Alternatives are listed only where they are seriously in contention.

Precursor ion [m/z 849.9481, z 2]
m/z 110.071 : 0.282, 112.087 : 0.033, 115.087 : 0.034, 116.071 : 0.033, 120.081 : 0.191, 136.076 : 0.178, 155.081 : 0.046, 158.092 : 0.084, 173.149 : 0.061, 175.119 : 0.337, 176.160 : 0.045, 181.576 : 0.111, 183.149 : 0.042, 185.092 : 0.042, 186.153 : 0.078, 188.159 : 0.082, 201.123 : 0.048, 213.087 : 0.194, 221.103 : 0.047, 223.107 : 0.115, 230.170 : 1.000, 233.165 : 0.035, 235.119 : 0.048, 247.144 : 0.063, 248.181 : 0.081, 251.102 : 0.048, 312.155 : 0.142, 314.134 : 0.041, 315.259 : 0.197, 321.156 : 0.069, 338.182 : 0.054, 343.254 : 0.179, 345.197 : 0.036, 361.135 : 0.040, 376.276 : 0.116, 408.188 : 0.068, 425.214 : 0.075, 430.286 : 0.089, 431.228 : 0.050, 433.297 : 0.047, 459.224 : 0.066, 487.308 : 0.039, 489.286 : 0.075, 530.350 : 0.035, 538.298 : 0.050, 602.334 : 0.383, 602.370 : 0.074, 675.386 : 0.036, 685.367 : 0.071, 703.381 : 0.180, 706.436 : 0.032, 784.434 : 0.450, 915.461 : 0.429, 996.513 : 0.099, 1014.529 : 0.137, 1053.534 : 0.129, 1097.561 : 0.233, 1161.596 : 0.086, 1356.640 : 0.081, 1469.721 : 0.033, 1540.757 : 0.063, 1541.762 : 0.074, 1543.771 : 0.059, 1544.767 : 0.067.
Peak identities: 175.119 -> y1, 338.182 -> y2, 425.214 -> y3, 538.298 -> y4, 685.367 -> y5, 784.434 -> y6, 996.513 -> y8, 1097.561 -> y9, 1356.640 -> y12, 343.254 -> b1, 430.286 -> b2, 487.308 -> b3, 602.334 -> b4, 703.381 -> b5, 915.461 -> b7, 1014.529 -> b8, 1161.596 -> b9, 158.092 -> y1-NH3, 321.156 -> y2-NH3, 408.188 -> y3-NH3, 315.259 -> a1, 675.386 -> a5, 185.092 -> int(PD-CO), 201.123 -> int(IS), 213.087 -> int(PD), 223.107 -> int(SY-CO), 247.144 -> int(VF), 251.102 -> int(SY), 312.155 -> int(PDV), 314.134 -> int(DTP), 361.135 -> int(SGDT), 459.224 -> int(PDVF), 112.087 -> imm(R-NH3), 120.081 -> imm(F), 136.076 -> imm(Y), 230.170 -> cleaved tag
Potential peptides:
1) (+229.16)-LSGDTPDVFISYR [secure]
Modified residues: a TMT 6/10/11-plex tag on the N-terminus
Formula: C74[13C]4H120N17[15N]O24
Theoretical neutral mass: 1697.8827 Da
Mass error: -0.6 ppm
Matched intensity: 75%
Protein match: NAD(+) hydrolase SARM1 (Sarm1, Q6PDS3)
Protein positions: 557-569
Organism: Mus musculus
Order taken from the database: P6-D7

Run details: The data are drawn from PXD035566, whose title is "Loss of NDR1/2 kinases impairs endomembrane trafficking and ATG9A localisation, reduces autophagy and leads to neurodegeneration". The analysed material came from Mus musculus. Conditions of this sample: strain: C57BL/6J background; material: hippocampus; time: postnatal day 20; extract: total proteome (phospho-enrichment flow-through), high-pH reversed-phase fraction; tmt mix: 5 control and 5 Ndr1/2 double knockout hippocampi; fraction: high-pH fraction 4. Proteins were digested with trypsin. Fragment spectra were generated by HCD and measured on Orbitrap Eclipse.